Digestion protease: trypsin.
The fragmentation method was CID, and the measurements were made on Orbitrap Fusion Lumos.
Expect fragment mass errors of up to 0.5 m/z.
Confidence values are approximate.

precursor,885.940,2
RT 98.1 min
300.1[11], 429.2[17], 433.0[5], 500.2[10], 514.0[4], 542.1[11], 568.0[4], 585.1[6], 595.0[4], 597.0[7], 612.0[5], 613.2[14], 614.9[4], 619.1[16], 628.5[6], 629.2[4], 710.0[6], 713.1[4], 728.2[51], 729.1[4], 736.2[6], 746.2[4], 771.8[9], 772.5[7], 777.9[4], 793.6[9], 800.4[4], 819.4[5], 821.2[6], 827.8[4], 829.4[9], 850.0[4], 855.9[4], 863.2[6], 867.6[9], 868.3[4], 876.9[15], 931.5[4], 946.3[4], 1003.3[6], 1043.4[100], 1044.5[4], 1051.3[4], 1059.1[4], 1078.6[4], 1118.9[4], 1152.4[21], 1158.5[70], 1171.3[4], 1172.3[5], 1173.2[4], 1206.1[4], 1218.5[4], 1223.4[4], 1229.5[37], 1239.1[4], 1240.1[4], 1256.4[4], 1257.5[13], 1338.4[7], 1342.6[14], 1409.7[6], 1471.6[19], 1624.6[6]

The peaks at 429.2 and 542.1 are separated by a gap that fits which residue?
The spacing of 112.9 matches leucine or isoleucine (L/I), whose residue mass is 113.1.

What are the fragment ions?
y4 433.0; y6 +SV 619.1; y8 +C[Nethylmaleimide]V 946.3; y9 +P 1043.4; y10 +D 1158.5; y11 +A 1229.5; y12 +L 1342.6; y13 +E 1471.6; y13++ 736.2; y14++ +W 829.4; b2 +IW 300.1; b3 +E 429.2; b4 +L 542.1; b5 +A 613.2; b6 +D 728.2; b9 +PC[Nethylmaleimide]V 1152.4; b11 +SV 1338.4; b12 +A 1409.7; b14 +NT 1624.6; a5 585.1; parent-H2O++ 876.9; b6 13C 729.1; y9 13C 1044.5

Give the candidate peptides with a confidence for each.
IWELADPC[Nethylmaleimide]VSVANTK (99%)

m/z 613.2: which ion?
Peak m/z 613.2 -> b5: the first 5 residues (IWELA), charge 1+.

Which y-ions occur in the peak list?
y4, y6, y8, y9, y10, y11, y12, y13 and y14.

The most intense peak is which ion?
At m/z 1043.4: y9, corresponding to the last 9 residues (PCVSVANTK), charge 1+.